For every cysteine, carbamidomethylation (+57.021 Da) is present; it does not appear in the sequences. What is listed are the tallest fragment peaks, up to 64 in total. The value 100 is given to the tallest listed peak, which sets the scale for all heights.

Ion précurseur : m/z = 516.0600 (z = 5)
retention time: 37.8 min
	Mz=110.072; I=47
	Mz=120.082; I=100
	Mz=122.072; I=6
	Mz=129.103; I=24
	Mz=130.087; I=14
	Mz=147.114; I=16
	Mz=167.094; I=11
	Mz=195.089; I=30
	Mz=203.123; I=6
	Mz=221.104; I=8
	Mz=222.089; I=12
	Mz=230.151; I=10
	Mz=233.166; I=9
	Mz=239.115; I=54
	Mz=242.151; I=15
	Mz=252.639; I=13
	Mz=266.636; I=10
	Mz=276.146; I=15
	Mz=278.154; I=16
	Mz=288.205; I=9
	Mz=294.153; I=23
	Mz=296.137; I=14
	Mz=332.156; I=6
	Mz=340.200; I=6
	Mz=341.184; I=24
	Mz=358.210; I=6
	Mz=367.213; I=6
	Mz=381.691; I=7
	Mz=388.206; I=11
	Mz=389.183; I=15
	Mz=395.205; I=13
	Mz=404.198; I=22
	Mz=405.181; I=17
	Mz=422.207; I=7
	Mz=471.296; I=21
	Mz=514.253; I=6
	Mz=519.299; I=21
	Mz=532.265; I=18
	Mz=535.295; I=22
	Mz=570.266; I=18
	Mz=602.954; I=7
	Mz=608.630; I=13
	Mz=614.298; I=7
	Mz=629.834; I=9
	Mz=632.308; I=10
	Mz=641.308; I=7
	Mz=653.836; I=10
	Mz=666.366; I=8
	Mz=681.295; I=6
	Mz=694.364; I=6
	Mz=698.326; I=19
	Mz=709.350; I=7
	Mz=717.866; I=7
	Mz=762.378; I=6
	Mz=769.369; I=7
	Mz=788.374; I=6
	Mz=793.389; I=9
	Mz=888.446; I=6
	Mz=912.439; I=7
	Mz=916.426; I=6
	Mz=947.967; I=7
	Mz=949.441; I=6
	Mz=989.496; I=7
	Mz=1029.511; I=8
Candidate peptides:
1. THGVHMVLNHQGRPSGDAFIQM[Oxidation]K - very likely, 95%
Monoisotopic mass: 2575.2536 Da
Matched intensity: 64%
Bond coverage: 13 of 22
Source protein: Epithelial splicing regulatory protein 1 (ESRP1, Q6NXG1)
Protein's organism: Homo sapiens
Measured neutral mass: 2575.264 Da
Assignments:
147.114 y1
294.153 y2
422.207 y3
535.295 y4
239.115 b2
296.137 b3
395.205 b4
532.265 b5
266.636 b5^2
332.156 b6^2
762.378 b7
381.691 b7^2
989.496 b9
912.439 b17^2
608.630 b17^3
947.967 b18^2
632.308 b18^3
129.103 y1-H2O
130.087 y1-NH3
230.151 y2-CH4SO
358.210 y3-CH4SO
404.198 y3-H2O
405.181 y3-NH3
471.296 y4-CH4SO
221.104 b2-H2O
514.253 b5-H2O
367.213 a4
167.094 int HG-CO
195.089 int HG
242.151 int IQ
110.072 Imm-H
120.082 Imm-F

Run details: Biological source: Homo sapiens. Protease used: trypsin. For these spectra the fragmentation method was HCD.